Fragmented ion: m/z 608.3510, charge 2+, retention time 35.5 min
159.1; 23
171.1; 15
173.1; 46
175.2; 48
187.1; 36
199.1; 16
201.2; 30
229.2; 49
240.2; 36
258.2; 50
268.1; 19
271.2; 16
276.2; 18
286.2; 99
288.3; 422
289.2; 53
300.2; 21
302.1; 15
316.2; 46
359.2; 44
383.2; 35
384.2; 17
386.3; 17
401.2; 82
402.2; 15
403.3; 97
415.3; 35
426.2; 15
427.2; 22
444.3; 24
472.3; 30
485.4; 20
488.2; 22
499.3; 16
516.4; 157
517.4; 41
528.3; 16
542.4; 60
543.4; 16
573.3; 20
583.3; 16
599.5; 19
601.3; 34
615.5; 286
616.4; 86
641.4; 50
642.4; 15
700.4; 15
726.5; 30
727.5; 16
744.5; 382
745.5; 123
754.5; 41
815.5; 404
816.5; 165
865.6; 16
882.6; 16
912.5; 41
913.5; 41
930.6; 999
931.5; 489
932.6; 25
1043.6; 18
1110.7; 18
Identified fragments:
mz,ion
175.2,y1 +R
601.3,y5
815.5,y7 +DV
173.1,b2 +AT
516.4,b5 +DID
615.5,b6 +V
288.3,y2 or b3
401.2,b4 or y3
517.4,b5 13C
616.4,b6 13C
816.5,y7 13C
Peptide: ATDIDVVTLIR
Estimated probability: 99%
Chemical formula: C53H94N14O18
Mass error: +0.3 ppm
Intensity explained: 34%
Cleavages seen: 5 of 10
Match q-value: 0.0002
Neutral mass: 1214.687 Da
Residues whose order the peaks leave open: A1-T2, D3-I4, V7-I10

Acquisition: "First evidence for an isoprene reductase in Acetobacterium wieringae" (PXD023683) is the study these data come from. Sample details: organism: enrichment culture (Acetobacterium wieringae and Comamonas sp.); material: cells; medium: H2/bicarbonate minimal medium; treatment: no isoprene; time: 10 days. The protease here was trypsin. Acquisition: HCD on Orbitrap Fusion Lumos. MS2 resolution: low (0.5 m/z tolerance).